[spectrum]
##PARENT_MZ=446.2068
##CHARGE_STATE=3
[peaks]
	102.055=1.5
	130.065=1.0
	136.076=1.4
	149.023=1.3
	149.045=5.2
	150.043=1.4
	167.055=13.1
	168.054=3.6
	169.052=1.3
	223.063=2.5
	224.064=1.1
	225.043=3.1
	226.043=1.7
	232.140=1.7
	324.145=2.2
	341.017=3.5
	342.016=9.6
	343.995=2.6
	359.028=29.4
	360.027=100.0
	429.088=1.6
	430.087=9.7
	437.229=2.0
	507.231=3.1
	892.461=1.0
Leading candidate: WHLYTEGW[Dioxidation]GR
ID confidence: toss-up
What each peak is:
ion	m/z
imm(E)	102.055
imm(Y)	136.076
y2	232.140
b2	324.145
b3	437.229
y4	507.231

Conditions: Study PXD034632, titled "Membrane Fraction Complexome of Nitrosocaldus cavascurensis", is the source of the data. The analysed material came from Candidatus Nitrosocaldus cavascurensis. Proteins were proteolysed with trypsin. The peptides were measured on Q Exactive HF. These are deconvoluted peaks, so an ion of higher charge, the precursor included, can appear at its 1+ m/z.